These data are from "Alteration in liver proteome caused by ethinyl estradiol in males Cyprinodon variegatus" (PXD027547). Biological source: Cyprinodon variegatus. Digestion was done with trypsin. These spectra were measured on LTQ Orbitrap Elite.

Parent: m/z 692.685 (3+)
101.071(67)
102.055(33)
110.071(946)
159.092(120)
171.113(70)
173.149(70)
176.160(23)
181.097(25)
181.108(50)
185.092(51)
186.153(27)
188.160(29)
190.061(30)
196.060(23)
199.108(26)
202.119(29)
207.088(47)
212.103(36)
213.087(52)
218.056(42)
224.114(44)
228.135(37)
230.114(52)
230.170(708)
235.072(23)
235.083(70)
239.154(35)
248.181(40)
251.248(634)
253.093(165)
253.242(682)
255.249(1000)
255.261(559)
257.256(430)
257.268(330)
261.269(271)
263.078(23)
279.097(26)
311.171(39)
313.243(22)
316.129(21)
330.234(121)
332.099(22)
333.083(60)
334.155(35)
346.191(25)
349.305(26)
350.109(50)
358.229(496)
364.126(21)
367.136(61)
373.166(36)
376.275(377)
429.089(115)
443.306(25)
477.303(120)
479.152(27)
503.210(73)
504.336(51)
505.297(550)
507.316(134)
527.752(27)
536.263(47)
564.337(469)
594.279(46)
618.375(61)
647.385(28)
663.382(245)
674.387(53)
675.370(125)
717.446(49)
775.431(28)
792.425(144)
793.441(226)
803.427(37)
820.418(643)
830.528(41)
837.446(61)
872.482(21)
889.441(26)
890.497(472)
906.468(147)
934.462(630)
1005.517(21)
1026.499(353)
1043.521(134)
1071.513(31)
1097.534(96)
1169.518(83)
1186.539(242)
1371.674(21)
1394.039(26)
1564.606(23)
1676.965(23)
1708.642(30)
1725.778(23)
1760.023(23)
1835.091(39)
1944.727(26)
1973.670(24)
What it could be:
  [TMT6plex]-QFWENHDPTQGMK[TMT6plex] | very strong, 99%
Modifications: a TMT 6/10/11-plex tag on the N-terminus and a TMT 6/10/11-plex tag on K13; Chemical formula: C87[13C]8H140N22[15N]2O26S; Intensity explained: 57%; Bond coverage: 10 of 12; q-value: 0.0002; Protein match: Mitochondrial peptide methionine sulfoxide reductase (A0A3Q2FXK9); Position in protein: 148-160; Order taken from the database: W3-E4, T9-Q10
Fragment assignments:
y1	376.28
y2	507.32
y3	564.34
y5	793.44
y6	890.50
y7	1005.52
b1	358.23
b2	505.30
b4	820.42
b5	934.46
b6	1071.51
b6++	536.26
b7	1186.54
y4-H2O	674.39
y4-NH3	675.37
y5-H2O	775.43
y6-H2O	872.48
b6-NH3++	527.75
b7-NH3	1169.52
a1	330.23
a2	477.30
a3	663.38
a4	792.43
a5	906.47
a6	1043.52
int PT-CO	171.11
int PT-H2O	181.10
int DP-CO	185.09
int PT	199.11
int TQ-CO	202.12
int TQ-H2O	212.10
int DP	213.09
int TQ	230.11
int HD	253.09
int WE	316.13
int FW	334.16
int NHD	367.14
imm Q	101.07
imm E	102.06
imm H	110.07
imm W	159.09
whole tag	230.17